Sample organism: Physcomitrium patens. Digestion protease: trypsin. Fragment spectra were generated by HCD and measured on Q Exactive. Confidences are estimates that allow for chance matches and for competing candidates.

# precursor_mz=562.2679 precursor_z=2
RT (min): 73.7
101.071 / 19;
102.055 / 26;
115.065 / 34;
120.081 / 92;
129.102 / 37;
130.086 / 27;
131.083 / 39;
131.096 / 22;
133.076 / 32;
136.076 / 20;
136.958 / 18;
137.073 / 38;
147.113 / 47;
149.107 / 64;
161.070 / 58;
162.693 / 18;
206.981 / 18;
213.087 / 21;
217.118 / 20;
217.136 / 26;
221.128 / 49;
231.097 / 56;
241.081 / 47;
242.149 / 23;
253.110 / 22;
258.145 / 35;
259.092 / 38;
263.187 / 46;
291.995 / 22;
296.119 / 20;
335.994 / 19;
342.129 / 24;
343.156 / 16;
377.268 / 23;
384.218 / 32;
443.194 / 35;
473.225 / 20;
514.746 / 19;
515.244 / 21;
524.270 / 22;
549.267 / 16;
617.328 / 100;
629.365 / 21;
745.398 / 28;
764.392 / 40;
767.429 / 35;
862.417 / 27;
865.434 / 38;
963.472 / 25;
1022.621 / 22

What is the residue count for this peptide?
Residues: 9.

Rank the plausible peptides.
EETFDNLQK, 98%

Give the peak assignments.
617.328 [y5], 120.081 [Imm-F], 231.097 [a2], 147.113 [y1], 241.081 [b2-H2O], 764.392 [y6], 259.092 [b2], 865.434 [y7], 129.102 [y1-H2O], 258.145 [y2-NH3], 130.086 [y1-NH3], 102.055 [a1], 342.129 [b3-H2O], 101.071 [Imm-Q]

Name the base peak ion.
The identity of the m/z 617.328 peak is y5: the last 5 residues (DNLQK), charge 1+.

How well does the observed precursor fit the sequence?
Error +1.7 ppm vs. calculated m/z 562.2669.

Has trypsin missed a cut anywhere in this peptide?
No missed sites.

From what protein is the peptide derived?
Large ribosomal subunit protein uL13c (LOC112272952, A0A2K1ITU6), residues 176 to 184.